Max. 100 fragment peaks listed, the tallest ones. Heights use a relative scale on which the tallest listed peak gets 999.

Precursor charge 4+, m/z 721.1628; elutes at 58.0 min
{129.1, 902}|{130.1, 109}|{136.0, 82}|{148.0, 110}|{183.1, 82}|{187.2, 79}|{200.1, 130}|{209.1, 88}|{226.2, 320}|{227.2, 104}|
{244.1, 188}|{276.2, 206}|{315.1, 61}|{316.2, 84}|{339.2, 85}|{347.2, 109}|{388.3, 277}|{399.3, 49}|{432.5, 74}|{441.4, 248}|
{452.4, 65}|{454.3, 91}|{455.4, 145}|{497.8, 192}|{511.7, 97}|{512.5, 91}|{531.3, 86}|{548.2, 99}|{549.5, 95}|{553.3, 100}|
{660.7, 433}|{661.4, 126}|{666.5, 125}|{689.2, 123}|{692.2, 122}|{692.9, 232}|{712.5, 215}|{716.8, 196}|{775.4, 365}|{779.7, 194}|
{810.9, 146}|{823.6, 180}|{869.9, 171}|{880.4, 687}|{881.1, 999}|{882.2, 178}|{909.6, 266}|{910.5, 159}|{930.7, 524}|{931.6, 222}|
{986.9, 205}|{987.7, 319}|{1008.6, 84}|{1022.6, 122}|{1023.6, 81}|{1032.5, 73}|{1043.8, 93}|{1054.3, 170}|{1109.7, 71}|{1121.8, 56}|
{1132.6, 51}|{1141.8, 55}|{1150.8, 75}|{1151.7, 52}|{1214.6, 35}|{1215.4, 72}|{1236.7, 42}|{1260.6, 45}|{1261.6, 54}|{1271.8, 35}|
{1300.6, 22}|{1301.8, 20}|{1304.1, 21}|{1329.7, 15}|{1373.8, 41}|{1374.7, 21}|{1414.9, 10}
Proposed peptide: DKPLKDVIIVDSGKIEVEKPFAIAKE
Reliability: very high, 99%
Modifications: none | Molecular formula: C132H221N31O40 | Calculated monoisotopic mass: 2880.6212 Da | Mass error: +0.3 ppm | Bonds covered: 17 of 25 | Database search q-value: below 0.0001 | Species: Mus musculus | Measured neutral mass: 2880.622 Da | Order not fixed by the main ion series: D1-K2, P3-L4, D6-V7, S12-K14, E16-V17, P20-F21, A22-I23
Marked peaks:
148.0  y1
226.2  b2-H2O
244.1  b2
276.2  y2
347.2  y3
388.3  y7++
452.4  y8++
454.3  b4
455.4  b8++
511.7  b9++
531.3  y5
549.5  y15+++
660.7  b18+++
661.4  y6-NH3
716.8  precursor-H2O++++
775.4  y7
823.6  y15++
869.9  b24+++
880.4  y24+++
881.1  y16++
909.6  b8
910.5  b8 isotope
930.7  y17++
986.9  y18++
1022.6  b9
1023.6  b9 isotope
1032.5  y9
1043.8  y19++
1054.3  b19++
1121.8  b10
1141.8  y21-H2O++
1150.8  y21++
1214.6  y22++
1236.7  b11
1260.6  y11
1304.1  b24++
1373.8  y12
1374.7  y12 isotope

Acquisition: The sample was prepared from Mus musculus. Recorded for this sample: strain: TX1072 female embryonic stem cell line or derived clone; material: embryonic stem cell nuclear extract; extract: anti-FLAG immunoprecipitation, on-bead digest. Digestion enzyme: trypsin. MS/MS on Orbitrap Fusion, fragmentation by HCD. The fragment scans are low resolution (about ±0.5 m/z).